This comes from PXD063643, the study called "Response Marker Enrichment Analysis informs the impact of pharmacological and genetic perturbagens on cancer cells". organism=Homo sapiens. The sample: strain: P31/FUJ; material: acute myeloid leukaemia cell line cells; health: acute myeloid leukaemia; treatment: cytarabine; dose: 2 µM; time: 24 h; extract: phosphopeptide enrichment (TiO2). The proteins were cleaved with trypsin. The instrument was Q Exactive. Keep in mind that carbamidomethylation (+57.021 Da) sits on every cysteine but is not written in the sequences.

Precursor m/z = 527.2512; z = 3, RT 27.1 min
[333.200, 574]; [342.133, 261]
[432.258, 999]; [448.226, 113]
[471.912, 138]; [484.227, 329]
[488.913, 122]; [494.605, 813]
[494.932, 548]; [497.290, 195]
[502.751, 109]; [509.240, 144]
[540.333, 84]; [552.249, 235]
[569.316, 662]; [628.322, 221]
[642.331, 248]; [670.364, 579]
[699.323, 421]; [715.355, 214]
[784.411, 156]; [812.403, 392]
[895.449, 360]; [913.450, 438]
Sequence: AHM[Oxidation]KSNPLYTDMR
Estimated probability: 0.35
Ions assigned:
mz,ion
484.227,b4
895.449,b8
448.226,b8++